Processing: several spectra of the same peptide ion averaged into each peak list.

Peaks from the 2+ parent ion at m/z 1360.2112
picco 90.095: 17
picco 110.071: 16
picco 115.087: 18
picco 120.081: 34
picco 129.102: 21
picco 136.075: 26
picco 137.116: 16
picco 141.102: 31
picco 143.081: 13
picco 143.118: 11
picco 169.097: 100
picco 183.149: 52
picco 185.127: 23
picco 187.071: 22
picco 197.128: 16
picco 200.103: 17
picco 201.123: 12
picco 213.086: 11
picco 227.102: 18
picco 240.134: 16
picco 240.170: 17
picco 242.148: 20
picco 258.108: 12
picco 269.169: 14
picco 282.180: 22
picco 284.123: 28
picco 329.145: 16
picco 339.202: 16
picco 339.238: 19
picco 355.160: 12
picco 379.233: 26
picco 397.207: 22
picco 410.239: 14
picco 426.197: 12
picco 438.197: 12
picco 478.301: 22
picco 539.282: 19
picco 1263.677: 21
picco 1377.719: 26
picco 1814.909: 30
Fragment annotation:
115.087: a2
136.075: imm. Y
143.081: b2
185.127: y1
200.103: b3
242.148: y2
258.108: AGE internal
282.180: LPA internal
284.123: GEP internal
329.145: b4
355.160: AGEP internal
379.233: PLPA internal
397.207: GEPL internal
426.197: b5
438.197: PAGPD internal
478.301: PLPAV internal
539.282: b6
1263.677: y11
1377.719: y12
1814.909: y17
Suggested sequence: AAGEPLPAVVPAGPDNPMGLYALYIGR[+10.0083]
Estimated probability: 90%
Could also be: nothing close
Chemical formula: C118[13C]6H193N27[15N]4O35S
Calculated monoisotopic mass: 2718.4079 Da
Intensity explained: 46%
Cleavages seen: 10 of 26
From protein: Probable L,D-transpeptidase YbiS (ybiS, P0AAX8)
Location: 163-189
Species: Escherichia coli

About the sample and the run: Sample source (organism): Escherichia coli. Fragmentation method: HCD.